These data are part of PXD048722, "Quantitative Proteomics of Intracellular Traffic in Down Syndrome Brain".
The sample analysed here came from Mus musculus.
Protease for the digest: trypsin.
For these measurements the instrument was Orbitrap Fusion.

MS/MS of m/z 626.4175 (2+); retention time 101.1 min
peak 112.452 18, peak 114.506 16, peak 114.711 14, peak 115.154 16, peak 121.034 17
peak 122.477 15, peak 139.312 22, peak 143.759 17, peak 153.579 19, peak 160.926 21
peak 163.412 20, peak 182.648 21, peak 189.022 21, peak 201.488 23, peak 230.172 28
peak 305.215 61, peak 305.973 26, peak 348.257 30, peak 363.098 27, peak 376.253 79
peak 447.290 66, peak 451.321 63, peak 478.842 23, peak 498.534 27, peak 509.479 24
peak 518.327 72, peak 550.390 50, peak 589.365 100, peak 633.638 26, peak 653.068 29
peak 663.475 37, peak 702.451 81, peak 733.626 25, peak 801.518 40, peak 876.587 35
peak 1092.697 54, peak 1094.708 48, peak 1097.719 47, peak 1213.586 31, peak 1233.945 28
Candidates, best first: {"(tmtpro)-AAAALVK(tmtpro)": "firm, 99%"}
Formula: C45[13C]14H104N10[15N]4O14
Mass error: -0.2 ppm
Intensity explained: 50%
Cleavages seen: 6 of 6
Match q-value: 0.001
Species: Mus musculus
Measured neutral mass: 1250.820 Da
Peak annotations:
peak 112.452 18 "none", peak 114.506 16 "none", peak 114.711 14 "none", peak 115.154 16 "none", peak 121.034 17 "none"
peak 122.477 15 "none", peak 139.312 22 "none", peak 143.759 17 "none", peak 153.579 19 "none", peak 160.926 21 "none"
peak 163.412 20 "none", peak 182.648 21 "none", peak 189.022 21 "none", peak 201.488 23 "none", peak 230.172 28 "none"
peak 305.215 61 "whole tag", peak 305.973 26 "none", peak 348.257 30 "a(1)", peak 363.098 27 "none", peak 376.253 79 "b(1)"
peak 447.290 66 "b(2)", peak 451.321 63 "y(1)", peak 478.842 23 "none", peak 498.534 27 "none", peak 509.479 24 "none"
peak 518.327 72 "b(3)", peak 550.390 50 "y(2)", peak 589.365 100 "b(4)", peak 633.638 26 "none", peak 653.068 29 "none"
peak 663.475 37 "y(3)", peak 702.451 81 "b(5)", peak 733.626 25 "none", peak 801.518 40 "b(6)", peak 876.587 35 "y(6)"
peak 1092.697 54 "none", peak 1094.708 48 "none", peak 1097.719 47 "none", peak 1213.586 31 "none", peak 1233.945 28 "none"